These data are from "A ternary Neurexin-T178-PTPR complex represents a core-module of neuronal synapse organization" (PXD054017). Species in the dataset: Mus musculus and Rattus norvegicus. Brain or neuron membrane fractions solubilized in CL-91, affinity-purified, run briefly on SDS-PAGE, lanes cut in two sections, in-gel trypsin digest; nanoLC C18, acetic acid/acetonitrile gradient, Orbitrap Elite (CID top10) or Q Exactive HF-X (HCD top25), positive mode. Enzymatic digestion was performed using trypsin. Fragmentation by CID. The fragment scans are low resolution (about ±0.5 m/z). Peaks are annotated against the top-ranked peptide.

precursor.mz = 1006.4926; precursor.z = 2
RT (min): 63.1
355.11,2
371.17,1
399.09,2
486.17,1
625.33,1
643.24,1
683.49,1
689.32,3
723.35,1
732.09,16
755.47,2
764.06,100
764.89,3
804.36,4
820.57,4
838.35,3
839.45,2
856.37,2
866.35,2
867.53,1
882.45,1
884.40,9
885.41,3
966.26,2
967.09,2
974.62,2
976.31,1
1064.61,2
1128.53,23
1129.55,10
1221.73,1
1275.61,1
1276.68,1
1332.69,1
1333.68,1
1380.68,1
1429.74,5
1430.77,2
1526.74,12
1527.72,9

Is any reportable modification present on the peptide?
Yes. The peptide carries the following: oxidation on M13.

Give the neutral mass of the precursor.
Computed: 2010.971 Da. Method: (m/z − 1.00728) × 2.

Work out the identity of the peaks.
| m/z | ion |
|---|---|
| 355.11 | b(3)-H2O |
| 486.17 | b(4) |
| 689.32 | y(6) |
| 764.06 | y(14) 2+ |
| 804.36 | y(7) |
| 820.57 | y(15) 2+ |
| 866.35 | b(8)-H2O |
| 867.53 | b(8)-H2O 13C |
| 884.40 | b(8) |
| 885.41 | b(8) 13C |
| 1128.53 | y(10) |
| 1129.55 | y(10) 13C |
| 1429.74 | y(13) |
| 1430.77 | y(13) 13C |
| 1526.74 | y(14) |

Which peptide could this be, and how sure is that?
EDQLPPGFPNIDM(ox)GPQLK - 99%

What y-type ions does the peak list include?
y6, y7, y10, y13, y14 and y15.

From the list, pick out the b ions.
b4 and b8.